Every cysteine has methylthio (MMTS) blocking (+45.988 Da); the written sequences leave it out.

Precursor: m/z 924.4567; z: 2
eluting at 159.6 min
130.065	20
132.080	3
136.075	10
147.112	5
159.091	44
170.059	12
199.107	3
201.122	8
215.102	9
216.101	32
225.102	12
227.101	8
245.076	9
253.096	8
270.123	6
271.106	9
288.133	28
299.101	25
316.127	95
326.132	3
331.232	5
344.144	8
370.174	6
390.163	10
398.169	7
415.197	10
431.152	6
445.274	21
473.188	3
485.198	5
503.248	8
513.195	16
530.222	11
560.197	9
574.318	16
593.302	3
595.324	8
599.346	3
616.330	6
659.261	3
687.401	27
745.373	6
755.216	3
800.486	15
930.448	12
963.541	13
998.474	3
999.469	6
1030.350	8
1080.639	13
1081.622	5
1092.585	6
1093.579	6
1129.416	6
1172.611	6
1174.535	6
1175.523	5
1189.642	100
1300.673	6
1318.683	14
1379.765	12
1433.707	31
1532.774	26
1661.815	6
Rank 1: WEVDEPEYILENALK, 99%
Modifications: none | Precursor mass error: -0.0 ppm | Backbone bonds with an ion: 13 of 14 | Neutral mass: 1846.899 Da | Order not shown by the fragments: A13-L14
Fragment assignments:
imm Y: 136.075
y1: 147.112
imm W: 159.091
internal EP-CO: 199.107
internal VD: 215.102
internal EP: 227.101
internal DE: 245.076
a2: 288.133
b2: 316.127
internal EVD-H2O: 326.132
y3: 331.232
internal EVD: 344.144
internal PEY: 390.163
b3: 415.197
y4: 445.274
internal EVDE: 473.188
internal PEYI: 503.248
b4: 530.222
y5: 574.318
y10 2+: 595.324
internal PEYIL: 616.330
b5: 659.261
y6: 687.401
internal PEYILE: 745.373
y7: 800.486
y8: 963.541
y9: 1092.585
y9 M+1: 1093.579
y10-NH3: 1172.611
y10: 1189.642
y11-H2O: 1300.673
y11: 1318.683
y12: 1433.707
y13: 1532.774
y14: 1661.815

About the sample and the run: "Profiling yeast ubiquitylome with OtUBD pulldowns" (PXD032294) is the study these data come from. The material is from Saccharomyces cerevisiae. Digest: trypsin. Instrument: Q Exactive.